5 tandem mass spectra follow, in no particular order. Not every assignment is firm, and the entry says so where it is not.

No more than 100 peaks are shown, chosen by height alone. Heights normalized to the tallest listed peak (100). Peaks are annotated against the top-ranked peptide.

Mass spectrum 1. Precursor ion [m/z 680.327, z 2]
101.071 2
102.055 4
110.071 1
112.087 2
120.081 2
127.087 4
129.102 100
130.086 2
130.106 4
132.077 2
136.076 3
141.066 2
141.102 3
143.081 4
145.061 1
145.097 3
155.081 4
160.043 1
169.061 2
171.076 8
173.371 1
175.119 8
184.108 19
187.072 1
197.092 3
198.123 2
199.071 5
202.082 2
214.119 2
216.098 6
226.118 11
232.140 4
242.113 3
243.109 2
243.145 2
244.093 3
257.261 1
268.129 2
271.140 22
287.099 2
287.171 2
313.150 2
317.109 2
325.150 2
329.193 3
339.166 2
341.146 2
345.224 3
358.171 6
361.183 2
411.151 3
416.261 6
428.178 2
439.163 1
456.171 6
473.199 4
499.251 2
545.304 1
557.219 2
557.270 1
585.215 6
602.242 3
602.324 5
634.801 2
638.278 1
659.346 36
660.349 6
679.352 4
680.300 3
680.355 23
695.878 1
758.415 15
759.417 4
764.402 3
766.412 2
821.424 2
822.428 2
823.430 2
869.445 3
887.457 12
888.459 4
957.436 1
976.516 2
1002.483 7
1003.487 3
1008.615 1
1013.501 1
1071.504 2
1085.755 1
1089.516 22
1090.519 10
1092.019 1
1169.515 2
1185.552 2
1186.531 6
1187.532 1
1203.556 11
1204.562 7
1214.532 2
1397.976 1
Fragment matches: 175.119 y1+ +R | 232.140 y2+ +G | 345.224 y3+ +L | 416.261 y4+ +A | 545.304 y5+ +E | 602.324 y6+ +G | 659.346 y7+ +G | 758.415 y8+ +V | 887.457 y9+ +E | 1002.483 y10+ +D | 1089.516 y11+ +S | 1203.556 y12+ +N | 271.140 b2+ +[+57.0215]-VN | 358.171 b3+ +S | 473.199 b4+ +D | 602.242 b5+ +E | 869.445 y9-H2O+ | 1071.504 y11-H2O+ | 1186.531 y12-NH3+ | 341.146 b3-NH3+ | 456.171 b4-NH3+ | 585.215 b5-NH3+ | 129.102 a1+ | 243.145 a2+ | 169.061 GE-H2O internal | 187.072 GE internal | 202.082 NS internal | 214.119 VGG internal | 244.093 GGE internal | 317.109 NSD internal | 102.055 immonium E | 112.087 immonium R-NH3 | 130.106 a1+ M+1 | 660.349 y7+ M+1 | 759.417 y8+ M+1 | 888.459 y9+ M+1 | 1003.487 y10+ M+1 | 1090.519 y11+ M+1 | 1187.532 y12-NH3+ M+1 | 1204.562 y12+ M+1
Leading candidate: [+57.0215]-VNSDEVGGEALGR, more likely than not, 75% or something else, less likely, 25%

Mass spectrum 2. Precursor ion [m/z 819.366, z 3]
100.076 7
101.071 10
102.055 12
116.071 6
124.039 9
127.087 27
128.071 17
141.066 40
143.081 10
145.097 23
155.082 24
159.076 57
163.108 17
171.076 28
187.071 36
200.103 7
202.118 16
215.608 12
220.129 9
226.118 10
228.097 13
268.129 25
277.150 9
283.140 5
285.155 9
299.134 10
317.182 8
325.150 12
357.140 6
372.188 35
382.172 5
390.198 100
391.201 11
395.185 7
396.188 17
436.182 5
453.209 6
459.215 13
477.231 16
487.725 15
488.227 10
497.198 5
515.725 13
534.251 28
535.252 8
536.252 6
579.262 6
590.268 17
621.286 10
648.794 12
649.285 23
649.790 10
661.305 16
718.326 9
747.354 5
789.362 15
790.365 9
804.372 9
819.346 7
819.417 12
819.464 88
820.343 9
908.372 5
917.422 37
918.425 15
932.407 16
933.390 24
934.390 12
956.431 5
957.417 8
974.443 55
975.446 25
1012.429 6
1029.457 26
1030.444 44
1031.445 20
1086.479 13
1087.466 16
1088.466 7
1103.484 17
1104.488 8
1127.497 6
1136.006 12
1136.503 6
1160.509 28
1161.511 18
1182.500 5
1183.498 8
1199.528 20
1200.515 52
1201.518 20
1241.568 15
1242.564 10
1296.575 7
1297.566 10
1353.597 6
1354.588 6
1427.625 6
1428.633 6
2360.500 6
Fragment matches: no ion series assigned
Leading candidate: no peptide assigned

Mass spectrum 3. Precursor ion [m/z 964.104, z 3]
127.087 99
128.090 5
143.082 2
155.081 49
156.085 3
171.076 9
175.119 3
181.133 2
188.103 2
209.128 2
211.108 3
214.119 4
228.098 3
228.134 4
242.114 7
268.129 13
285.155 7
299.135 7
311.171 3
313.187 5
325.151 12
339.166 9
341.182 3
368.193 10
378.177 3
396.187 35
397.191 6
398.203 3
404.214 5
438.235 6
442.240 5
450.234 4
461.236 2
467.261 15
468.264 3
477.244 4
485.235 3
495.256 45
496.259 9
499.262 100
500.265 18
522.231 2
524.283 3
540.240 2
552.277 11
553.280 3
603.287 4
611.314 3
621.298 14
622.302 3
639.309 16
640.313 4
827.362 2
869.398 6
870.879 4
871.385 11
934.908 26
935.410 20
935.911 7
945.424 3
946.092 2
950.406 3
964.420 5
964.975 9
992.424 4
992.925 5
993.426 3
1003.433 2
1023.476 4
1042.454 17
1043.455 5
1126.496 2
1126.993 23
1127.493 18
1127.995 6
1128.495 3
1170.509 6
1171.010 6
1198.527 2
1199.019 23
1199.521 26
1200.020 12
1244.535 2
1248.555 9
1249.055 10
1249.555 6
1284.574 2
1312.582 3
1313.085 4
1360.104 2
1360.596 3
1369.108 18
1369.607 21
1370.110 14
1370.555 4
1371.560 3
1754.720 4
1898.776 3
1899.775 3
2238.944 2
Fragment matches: 175.119 y1+ +R | 442.240 y4+ +PP[+15.9949]G | 499.262 y5+ +G | 871.385 y9+ | 1042.454 y11+ +GN | 870.879 y18++ | 934.908 y20++ +GA | 1126.496 y24++ | 1198.527 y26++ +GS | 155.081 b2+ +GP | 268.129 b3+ +P[+15.9949] | 325.151 b4+ +G | 396.187 b5+ +A | 495.256 b6+ +V | 552.277 b7+ +G | 639.309 b8+ +S | 299.135 y6-NH3++ | 1360.104 y30-NH3++ | 378.177 b5-H2O+ | 477.244 b6-H2O+ | 621.298 b8-H2O+ | 127.087 a2+ | 368.193 a5+ | 467.261 a6+ | 524.283 a7+ | 611.314 a8+ | 143.082 P[+15.9949]G-CO internal | 171.076 P[+15.9949]G internal | 211.108 PP[+15.9949] internal | 214.119 VN internal | 228.098 NP[+15.9949] internal | 228.134 GAV internal | 242.114 P[+15.9949]GA internal | 285.155 GAVG internal | 339.166 PP[+15.9949]GA internal | 341.182 P[+15.9949]GAV internal | 398.203 P[+15.9949]GAVG internal | 438.235 PP[+15.9949]GAV internal | 485.235 P[+15.9949]GAVGS internal | 128.090 a2+ M+1 | 156.085 b2+ M+1 | 397.191 b5+ M+1 | 468.264 a6+ M+1 | 496.259 b6+ M+1 | 500.265 y5+ M+1 | 553.280 b7+ M+1 | 622.302 b8-H2O+ M+1 | 640.313 b8+ M+1 | 935.410 y20++ M+1 | 935.911 y20++ M+2 | 1043.455 y11+ M+1 | 1360.596 y30-NH3++ M+1
Leading candidate: GPP[+15.9949]GAVGSP[+15.9949]GVNGAP[+15.9949]GEAGRDGNP[+15.9949]GSDGPP[+15.9949]GR, about even, 60% or GP[+15.9949]PGAVGSP[+15.9949]GVNGAP[+15.9949]GEAGRDGNP[+15.9949]GSDGPP[+15.9949]GR, less likely, 10% or something else, less likely, 30%

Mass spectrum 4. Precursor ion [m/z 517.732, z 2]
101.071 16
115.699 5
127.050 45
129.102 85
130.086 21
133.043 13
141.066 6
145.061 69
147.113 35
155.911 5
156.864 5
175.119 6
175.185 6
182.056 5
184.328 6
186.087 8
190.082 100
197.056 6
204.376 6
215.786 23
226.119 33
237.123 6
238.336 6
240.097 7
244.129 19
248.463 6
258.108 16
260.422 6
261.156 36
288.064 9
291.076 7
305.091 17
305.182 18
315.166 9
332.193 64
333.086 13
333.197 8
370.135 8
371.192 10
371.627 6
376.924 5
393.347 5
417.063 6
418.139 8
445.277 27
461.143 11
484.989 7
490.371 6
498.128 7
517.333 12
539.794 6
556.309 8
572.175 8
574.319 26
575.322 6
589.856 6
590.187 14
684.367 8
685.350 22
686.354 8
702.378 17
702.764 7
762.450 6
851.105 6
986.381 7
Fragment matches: 147.113 y1+ +K | 261.156 y2+ +N | 332.193 y3+ +A | 445.277 y4+ +I | 574.319 y5+ +E | 702.378 y6+ +Q | 333.086 b2+ +[+57.0215]-DC[+57.0215] | 461.143 b3+ +Q | 590.187 b4+ +E | 129.102 y1-H2O+ | 130.086 y1-NH3+ | 244.129 y2-NH3+ | 315.166 y3-NH3+ | 556.309 y5-H2O+ | 684.367 y6-H2O+ | 685.350 y6-NH3+ | 572.175 b4-H2O+ | 145.061 a1+ | 305.091 a2+ | 186.087 AN internal | 240.097 QE-H2O internal | 258.108 QE internal | 371.192 QEI internal | 418.139 C[+57.0215]QE internal | 101.071 immonium Q | 133.043 immonium C(cam) | 333.197 y3+ M+1 | 575.322 y5+ M+1 | 686.354 y6-NH3+ M+1
Leading candidate: [+57.0215]-DC[+57.0215]QEIANK, highly likely, 90%
Theoretical neutral mass: 1033.4499 Da

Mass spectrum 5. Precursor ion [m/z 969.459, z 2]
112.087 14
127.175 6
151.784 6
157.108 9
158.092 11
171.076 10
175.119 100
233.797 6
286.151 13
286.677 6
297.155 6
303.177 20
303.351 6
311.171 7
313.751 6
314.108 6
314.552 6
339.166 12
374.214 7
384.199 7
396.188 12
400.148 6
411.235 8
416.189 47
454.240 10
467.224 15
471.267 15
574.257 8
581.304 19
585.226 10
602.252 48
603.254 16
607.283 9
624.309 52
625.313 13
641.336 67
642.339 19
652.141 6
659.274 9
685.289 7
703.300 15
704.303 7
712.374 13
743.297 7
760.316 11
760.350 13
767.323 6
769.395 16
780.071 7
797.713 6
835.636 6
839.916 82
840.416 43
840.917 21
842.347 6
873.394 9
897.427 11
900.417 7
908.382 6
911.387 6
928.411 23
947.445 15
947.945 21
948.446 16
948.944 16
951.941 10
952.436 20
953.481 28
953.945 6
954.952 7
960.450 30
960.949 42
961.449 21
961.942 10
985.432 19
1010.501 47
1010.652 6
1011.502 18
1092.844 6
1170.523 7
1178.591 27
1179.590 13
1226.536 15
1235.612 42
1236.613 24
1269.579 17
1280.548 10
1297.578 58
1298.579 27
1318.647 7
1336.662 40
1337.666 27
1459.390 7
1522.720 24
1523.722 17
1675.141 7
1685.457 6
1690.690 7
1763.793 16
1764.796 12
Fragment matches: 175.119 y1+ +R | 303.177 y3+ +GA | 374.214 y4+ +A | 471.267 y5+ +P | 641.336 y7+ +P[+15.9949]G | 712.374 y8+ +A | 769.395 y9+ +G | 953.481 y11+ +PS | 1010.501 y12+ +G | 1178.591 y14+ +PA | 1235.612 y15+ +G | 1336.662 y16+ +T | 1522.720 y18+ +GE | 839.916 y19++ +R | 897.427 y20++ +D | 416.189 b4+ | 602.252 b6+ +GE | 703.300 b7+ +T | 760.316 b8+ +G | 928.411 b10+ +PA | 985.432 b11+ +G | 1226.536 b14+ +PSG | 1297.578 b15+ +A | 1763.793 b21+ | 157.108 y1-H2O+ | 158.092 y1-NH3+ | 286.151 y3-NH3+ | 454.240 y5-NH3+ | 624.309 y7-NH3+ | 1318.647 y16-H2O+ | 585.226 b6-NH3+ | 685.289 b7-H2O+ | 743.297 b8-NH3+ | 911.387 b10-NH3+ | 1280.548 b15-NH3+ | 873.394 b21-H2O++ | 574.257 a6+ | 900.417 a10+ | 1269.579 a15+ | 960.450 p-H2O++ | 960.949 p-NH3++ | 171.076 P[+15.9949]G internal | 297.155 PAGA internal | 339.166 AP[+15.9949]GP internal | 396.188 P[+15.9949]GPAG internal | 467.224 PAGPSG internal | 112.087 immonium R-NH3 | 603.254 b6+ M+1 | 625.313 y7-NH3+ M+1 | 642.339 y7+ M+1 | 704.303 b7+ M+1 | 840.416 y19++ M+1 | 840.917 y19++ M+2 | 961.449 p-NH3++ M+1 | 1011.502 y12+ M+1 | 1179.590 y14+ M+1 | 1236.613 y15+ M+1 | 1298.579 b15+ M+1 | 1337.666 y16+ M+1 | 1523.722 y18+ M+1 | 1764.796 b21+ M+1
Leading candidate: SGDRGETGPAGPSGAP[+15.9949]GPAGAR, more likely than not, 75% or something else, less likely, 25%

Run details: The study covers Homo sapiens and Mus musculus. Recorded for this sample: strain: HEp3; material: tumor xenograft; health: head and neck squamous cell carcinoma; tumor state: proliferative; extract: decellularized ECM-enriched insoluble fraction. Protease: trypsin. The mass spectrometer was LTQ Orbitrap Velos.